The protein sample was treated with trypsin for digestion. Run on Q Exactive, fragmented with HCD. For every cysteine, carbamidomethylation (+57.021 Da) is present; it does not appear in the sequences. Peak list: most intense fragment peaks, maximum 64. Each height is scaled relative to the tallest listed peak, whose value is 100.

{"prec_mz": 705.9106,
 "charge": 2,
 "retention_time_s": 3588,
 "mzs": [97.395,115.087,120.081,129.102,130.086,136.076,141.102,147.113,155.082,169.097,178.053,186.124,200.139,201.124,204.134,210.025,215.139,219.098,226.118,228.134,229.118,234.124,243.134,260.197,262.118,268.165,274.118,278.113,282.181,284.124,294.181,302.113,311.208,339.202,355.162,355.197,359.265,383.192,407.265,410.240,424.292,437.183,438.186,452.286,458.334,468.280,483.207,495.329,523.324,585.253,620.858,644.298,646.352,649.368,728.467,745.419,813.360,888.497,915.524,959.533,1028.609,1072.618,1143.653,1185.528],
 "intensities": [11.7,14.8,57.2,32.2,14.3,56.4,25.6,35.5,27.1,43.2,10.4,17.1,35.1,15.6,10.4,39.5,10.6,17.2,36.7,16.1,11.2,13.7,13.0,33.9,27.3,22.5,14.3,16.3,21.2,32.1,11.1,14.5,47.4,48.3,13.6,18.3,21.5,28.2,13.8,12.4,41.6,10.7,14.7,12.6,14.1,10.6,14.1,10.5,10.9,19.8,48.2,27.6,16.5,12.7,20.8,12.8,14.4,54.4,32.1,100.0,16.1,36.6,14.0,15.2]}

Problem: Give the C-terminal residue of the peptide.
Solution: It is lysine (K).

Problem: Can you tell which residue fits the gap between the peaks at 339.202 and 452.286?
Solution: The match is leucine or isoleucine (L/I): gap 113.084, residue mass 113.084.

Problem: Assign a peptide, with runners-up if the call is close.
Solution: LGPALACGNVVVLK
Confidence: firm, 99%

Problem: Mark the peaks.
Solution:
- y1-H2O, 129.102
- y1-NH3, 130.086
- y1, 147.113
- internal-GPA, 226.118
- y2, 260.197
- b3, 268.165
- internal-PAL, 282.181
- a4, 311.208
- b4, 339.202
- y3, 359.265
- a5, 424.292
- b5, 452.286
- y4, 458.334
- a6, 495.329
- b6, 523.324
- y12^2, 620.858
- y13^2, 649.368
- y7, 728.467
- y8, 888.497
- y9, 959.533
- y10, 1072.618
- y11, 1143.653

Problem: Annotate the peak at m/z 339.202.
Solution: Peak m/z 339.202 -> b4: the first 4 residues (LGPA), charge 1+.

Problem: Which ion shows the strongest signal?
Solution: You are looking at y9 at m/z 959.533, which corresponds to the last 9 residues (ACGNVVVLK), charge 1+.

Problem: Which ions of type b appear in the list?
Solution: b3, b4, b5 and b6.

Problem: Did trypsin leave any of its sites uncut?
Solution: No site was missed.